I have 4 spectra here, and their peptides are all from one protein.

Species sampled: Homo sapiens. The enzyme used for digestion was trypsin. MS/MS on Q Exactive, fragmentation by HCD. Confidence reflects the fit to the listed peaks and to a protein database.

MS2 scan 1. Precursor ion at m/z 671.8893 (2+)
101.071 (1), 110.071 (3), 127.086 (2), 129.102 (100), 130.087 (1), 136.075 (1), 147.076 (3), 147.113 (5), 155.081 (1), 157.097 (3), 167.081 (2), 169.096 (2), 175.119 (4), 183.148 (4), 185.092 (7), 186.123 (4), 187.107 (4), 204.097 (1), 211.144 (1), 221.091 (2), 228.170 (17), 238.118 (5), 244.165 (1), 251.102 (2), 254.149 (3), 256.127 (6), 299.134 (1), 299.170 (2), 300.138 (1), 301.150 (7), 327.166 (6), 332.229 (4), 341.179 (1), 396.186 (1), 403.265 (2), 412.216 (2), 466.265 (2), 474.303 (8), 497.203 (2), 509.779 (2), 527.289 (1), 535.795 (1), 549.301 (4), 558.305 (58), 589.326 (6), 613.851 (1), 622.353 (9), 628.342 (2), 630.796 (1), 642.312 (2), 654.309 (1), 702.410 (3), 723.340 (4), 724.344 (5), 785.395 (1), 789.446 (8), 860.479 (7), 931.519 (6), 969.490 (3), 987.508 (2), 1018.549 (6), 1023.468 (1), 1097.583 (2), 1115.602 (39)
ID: VKPSAASIDAAK[Carbamidomethyl]K
Estimated probability: 0.90
Assigned peaks: y1-H2O at 129.102; y1-NH3 at 130.087; y1 at 147.113; PS-CO internal at 157.097; PS-H2O internal at 167.081; PS internal at 185.092; b2-NH3 at 211.144; b2 at 228.170; PSA-H2O internal at 238.118; PSA internal at 256.127; PSAA internal at 327.166; y2 at 332.229; y3 at 403.265; y9(2+) at 466.265; y4 at 474.303; y10(2+) at 509.779; y11-H2O(2+) at 549.301; y11(2+) at 558.305; y5 at 589.326; y12(2+) at 622.353; y6 at 702.410; y7 at 789.446; y8 at 860.479; y9 at 931.519; y10 at 1018.549; y11-H2O at 1097.583; y11 at 1115.602

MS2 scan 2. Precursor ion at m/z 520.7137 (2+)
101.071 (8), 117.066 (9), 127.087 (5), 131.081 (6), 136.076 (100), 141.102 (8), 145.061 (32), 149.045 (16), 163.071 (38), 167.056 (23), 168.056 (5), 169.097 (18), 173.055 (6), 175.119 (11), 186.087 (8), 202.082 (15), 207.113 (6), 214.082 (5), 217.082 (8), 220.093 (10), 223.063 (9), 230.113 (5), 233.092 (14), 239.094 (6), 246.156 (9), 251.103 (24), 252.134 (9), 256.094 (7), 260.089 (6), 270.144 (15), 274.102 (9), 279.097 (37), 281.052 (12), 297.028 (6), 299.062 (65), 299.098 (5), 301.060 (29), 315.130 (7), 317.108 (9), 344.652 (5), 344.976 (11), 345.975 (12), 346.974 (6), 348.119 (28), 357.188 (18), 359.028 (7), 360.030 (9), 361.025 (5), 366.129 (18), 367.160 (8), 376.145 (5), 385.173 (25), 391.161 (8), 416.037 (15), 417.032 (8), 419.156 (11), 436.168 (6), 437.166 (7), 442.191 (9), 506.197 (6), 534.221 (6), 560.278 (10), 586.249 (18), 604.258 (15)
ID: YDSAPATDGSG
Estimated probability: 0.99
Assigned peaks: imm. Y at 136.076; AP-CO internal at 141.102; y2-H2O at 145.061; y2 at 163.071; AP internal at 169.097; DG internal at 173.055; y3-H2O at 202.082; TD internal at 217.082; y3 at 220.093; a2 at 251.103; PAT-H2O internal at 252.134; DSA-H2O internal at 256.094; DGS internal at 260.089; PAT internal at 270.144; DSA internal at 274.102; b2 at 279.097; y4-H2O at 317.108; b3-H2O at 348.119; b3 at 366.129; PATD internal at 385.173; b4-H2O at 419.156; y5 at 436.168; b4 at 437.166; PATDG internal at 442.191; b5 at 534.221; y7-H2O at 586.249; y7 at 604.258

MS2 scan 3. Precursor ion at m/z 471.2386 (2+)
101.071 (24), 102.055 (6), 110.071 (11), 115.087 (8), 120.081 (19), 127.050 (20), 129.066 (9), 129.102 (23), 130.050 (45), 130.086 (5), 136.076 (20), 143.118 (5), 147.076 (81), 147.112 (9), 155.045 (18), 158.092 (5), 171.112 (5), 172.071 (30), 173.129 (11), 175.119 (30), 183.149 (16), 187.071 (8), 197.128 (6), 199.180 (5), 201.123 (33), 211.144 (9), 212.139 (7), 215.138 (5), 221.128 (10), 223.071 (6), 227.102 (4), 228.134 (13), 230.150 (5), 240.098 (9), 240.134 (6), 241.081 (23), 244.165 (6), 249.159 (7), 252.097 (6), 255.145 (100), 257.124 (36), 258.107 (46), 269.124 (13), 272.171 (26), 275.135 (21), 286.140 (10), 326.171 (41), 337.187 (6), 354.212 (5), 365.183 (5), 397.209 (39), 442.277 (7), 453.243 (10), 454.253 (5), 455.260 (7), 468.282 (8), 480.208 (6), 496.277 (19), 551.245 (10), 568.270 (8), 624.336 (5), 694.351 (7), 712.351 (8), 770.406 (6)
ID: GNPLDAVQQ
Estimated probability: 0.99
Assigned peaks: imm. Q at 101.071; y1-H2O at 129.066; y1-NH3 at 130.050; y1 at 147.076; b2-NH3 at 155.045; b2 at 172.071; b3-NH3 at 252.097; y2-H2O at 257.124; y2-NH3 at 258.107; b3 at 269.124; y2 at 275.135; DAV internal at 286.140; PLD internal at 326.171; b4-NH3 at 365.183; PLDA internal at 397.209; b5-NH3 at 480.208; PLDAV internal at 496.277; b6-NH3 at 551.245; b6 at 568.270; PLDAVQ internal at 624.336; y7 at 770.406

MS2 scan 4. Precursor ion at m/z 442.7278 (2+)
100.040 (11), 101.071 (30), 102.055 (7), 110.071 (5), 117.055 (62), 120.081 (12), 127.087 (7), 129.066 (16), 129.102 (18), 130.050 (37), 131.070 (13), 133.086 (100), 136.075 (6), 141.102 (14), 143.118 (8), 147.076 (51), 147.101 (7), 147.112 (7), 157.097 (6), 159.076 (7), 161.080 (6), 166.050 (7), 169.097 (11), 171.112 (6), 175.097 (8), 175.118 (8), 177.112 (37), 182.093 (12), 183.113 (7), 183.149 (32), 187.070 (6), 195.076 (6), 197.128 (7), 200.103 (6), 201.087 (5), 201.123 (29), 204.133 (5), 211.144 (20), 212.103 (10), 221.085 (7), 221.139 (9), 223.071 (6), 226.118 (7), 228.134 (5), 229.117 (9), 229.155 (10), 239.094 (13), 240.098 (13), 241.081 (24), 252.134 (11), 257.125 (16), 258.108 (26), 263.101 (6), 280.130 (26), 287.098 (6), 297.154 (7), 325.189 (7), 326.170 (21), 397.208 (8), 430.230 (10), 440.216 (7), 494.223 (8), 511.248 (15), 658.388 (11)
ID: NPLDAVQQ
Estimated probability: 0.98
Assigned peaks: imm. Q at 101.071; y1-H2O at 129.066; y1-NH3 at 130.050; y1 at 147.076; b2-NH3 at 195.076; b2 at 212.103; y2-H2O at 257.125; y2-NH3 at 258.108; b3 at 325.189; b4 at 440.216; b5-NH3 at 494.223; b5 at 511.248

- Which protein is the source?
  Streptavidin (P22629, Streptomyces avidinii).

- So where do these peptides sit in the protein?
  YDSAPATDGSG (84-94), VKPSAASIDAAKK (157-169), GNPLDAVQQ (175-183), NPLDAVQQ (176-183).

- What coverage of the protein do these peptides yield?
  18% of the protein: 33 of 183 residues.